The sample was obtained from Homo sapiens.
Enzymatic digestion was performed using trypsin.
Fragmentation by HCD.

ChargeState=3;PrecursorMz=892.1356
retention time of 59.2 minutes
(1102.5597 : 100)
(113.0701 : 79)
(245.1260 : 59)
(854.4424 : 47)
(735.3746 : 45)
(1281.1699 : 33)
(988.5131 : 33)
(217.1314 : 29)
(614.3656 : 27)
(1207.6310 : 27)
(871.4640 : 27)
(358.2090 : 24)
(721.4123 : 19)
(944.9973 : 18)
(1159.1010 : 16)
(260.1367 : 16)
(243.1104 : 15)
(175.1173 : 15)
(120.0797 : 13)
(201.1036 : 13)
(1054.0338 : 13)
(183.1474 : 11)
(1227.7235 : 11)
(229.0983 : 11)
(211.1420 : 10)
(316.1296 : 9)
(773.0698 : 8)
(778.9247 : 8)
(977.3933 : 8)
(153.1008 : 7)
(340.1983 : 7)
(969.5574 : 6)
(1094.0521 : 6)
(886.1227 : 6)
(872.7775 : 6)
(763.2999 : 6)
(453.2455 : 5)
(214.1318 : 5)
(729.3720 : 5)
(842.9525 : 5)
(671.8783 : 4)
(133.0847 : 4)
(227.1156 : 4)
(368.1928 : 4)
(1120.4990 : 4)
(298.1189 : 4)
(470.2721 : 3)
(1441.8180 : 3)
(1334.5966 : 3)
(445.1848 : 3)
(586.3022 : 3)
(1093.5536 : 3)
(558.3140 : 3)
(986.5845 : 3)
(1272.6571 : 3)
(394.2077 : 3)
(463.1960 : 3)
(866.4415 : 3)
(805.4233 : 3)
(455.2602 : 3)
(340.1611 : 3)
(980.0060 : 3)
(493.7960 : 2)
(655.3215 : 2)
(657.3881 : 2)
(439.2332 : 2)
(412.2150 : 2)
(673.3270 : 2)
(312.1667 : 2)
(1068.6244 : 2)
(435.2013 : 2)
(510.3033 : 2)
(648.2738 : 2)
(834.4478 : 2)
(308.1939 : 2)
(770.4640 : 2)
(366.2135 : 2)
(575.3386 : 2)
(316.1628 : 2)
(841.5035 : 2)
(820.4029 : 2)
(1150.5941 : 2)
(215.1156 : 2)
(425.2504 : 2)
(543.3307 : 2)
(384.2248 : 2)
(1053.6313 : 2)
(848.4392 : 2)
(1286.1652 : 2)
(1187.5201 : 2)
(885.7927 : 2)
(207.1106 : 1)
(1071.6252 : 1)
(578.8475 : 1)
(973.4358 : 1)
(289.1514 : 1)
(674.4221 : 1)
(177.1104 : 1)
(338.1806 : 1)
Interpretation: [Acetyl]-AFPLPMSFGQDVDAAVGAALVMLRR (confidence 99%)
Monoisotopic mass: 2673.3771 Da
Protein: Sedoheptulokinase (SHPK, Q9UHJ6)
Protein positions: 447-471
Taxon: Homo sapiens
Residues whose order the peaks leave open: G17-V21, M22-R24
Fragment assignments: 120.0797: imm(F), 175.1173: y1, 183.1474: internal PL-28, 201.1036: internal PM-28, 211.1420: internal PL, 217.1314: internal FP-28, 229.0983: internal PM, 243.1104: b2-18, 245.1260: internal FP, 298.1189: internal PMS-18, 308.1939: internal PLP, 316.1296: internal PMS, 340.1611: b3-18, 358.2090: internal FPL, 439.2332: internal PLPM, 453.2455: b4-18, 455.2602: internal FPLP, 463.1960: internal PMSF, 493.7960: y9(2+), 543.3307: y10(2+), 558.3140: y4-17, 575.3386: y4, 578.8475: y11(2+), 614.3656: y12(2+), 648.2738: internal PMSFGQ, 671.8783: y13(2+), 673.3270: internal PLPMSF, 721.4123: y14(2+), 770.4640: y6-17, 773.0698: y22(3+), 778.9247: y15(2+), 805.4233: y23(3+), 834.4478: y16-17(2+), 841.5035: y7-17, 842.9525: y16(2+), 854.4424: y24(3+), 871.4640: y17(2+), 886.1227: p-18(3+), 944.9973: y18(2+), 969.5574: y9-17, 980.0060: y19-17(2+), 986.5845: y9, 988.5131: y19(2+), 1054.0338: y20(2+), 1068.6244: y10-17, 1093.5536: y21-18(2+), 1094.0521: y21-17(2+), 1102.5597: y21(2+), 1150.5941: y22-17(2+), 1159.1010: y22(2+), 1207.6310: y23(2+), 1227.7235: y12, 1272.6571: y24-17(2+), 1281.1699: y24(2+), 1441.8180: y14